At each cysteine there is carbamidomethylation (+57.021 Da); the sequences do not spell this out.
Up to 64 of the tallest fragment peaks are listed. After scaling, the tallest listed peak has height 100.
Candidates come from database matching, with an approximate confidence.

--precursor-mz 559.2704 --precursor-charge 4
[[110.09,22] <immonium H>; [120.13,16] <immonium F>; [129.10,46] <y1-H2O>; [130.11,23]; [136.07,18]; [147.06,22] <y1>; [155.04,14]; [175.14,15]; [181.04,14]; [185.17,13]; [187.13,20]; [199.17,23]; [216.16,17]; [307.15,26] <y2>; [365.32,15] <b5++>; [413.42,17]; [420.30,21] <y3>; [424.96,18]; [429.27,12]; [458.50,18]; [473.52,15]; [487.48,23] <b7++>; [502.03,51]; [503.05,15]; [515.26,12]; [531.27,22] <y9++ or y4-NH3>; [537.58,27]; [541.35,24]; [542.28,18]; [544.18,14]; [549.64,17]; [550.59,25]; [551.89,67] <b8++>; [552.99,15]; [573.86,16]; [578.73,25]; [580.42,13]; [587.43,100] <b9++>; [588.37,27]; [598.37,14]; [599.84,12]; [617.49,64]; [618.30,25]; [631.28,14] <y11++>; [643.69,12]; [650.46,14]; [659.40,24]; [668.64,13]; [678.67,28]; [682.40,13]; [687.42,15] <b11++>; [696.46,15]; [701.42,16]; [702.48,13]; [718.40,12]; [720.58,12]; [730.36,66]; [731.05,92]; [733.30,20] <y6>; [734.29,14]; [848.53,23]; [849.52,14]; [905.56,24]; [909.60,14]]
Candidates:
#1 CHQRFPFEALSQGQQLCK - 99%
Monoisotopic mass: 2233.0521 Da
Mass error: +0.2 ppm
Matched intensity: 29%
Backbone bonds with an ion: 9 of 17
Source protein: Protein FAM76A (Fam76a, Q922G2)
Position in protein: 10-27
Taxon: Mus musculus

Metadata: Sample origin: Mus musculus. Digestion enzyme: trypsin. Fragment masses are of low resolution, good to about 0.5 m/z.